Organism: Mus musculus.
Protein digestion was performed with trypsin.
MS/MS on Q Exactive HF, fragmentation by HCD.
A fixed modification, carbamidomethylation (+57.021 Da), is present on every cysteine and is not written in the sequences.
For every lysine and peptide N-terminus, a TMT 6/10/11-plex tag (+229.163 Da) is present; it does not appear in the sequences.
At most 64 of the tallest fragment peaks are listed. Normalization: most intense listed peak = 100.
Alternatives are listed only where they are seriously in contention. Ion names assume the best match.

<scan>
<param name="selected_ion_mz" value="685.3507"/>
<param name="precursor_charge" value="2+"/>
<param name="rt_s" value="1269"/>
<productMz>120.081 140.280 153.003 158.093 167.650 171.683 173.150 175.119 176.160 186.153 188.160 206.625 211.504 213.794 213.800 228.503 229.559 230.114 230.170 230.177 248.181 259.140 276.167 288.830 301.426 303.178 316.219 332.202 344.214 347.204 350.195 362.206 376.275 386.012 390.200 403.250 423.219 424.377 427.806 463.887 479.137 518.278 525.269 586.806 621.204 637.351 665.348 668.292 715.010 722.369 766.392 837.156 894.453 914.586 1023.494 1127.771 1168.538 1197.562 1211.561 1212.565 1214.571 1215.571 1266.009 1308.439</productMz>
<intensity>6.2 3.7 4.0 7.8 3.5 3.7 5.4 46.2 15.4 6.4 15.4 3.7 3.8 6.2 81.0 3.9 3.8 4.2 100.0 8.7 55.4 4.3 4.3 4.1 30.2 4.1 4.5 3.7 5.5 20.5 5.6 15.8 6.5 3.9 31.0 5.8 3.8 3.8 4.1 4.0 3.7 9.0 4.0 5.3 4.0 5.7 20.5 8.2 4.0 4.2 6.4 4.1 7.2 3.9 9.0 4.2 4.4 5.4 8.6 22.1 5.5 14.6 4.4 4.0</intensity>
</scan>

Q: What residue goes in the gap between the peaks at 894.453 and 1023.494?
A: With a residue mass of 129.043, glutamate (E) matches the gap of 129.041.

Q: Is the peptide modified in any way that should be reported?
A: Nope.

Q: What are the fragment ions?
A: 175.119: y1, 276.167: y2, 347.204: y3, 344.214: b1, 518.278: b3, 665.348: b4, 766.392: b5, 894.453: b6, 1023.494: b7, 158.093: y1-NH3, 259.140: y2-NH3, 316.219: a1, 403.250: a2, 637.351: a4, 120.081: immonium F, 230.170: tag ion

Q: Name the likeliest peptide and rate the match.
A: NSSFTQEATR [almost certain]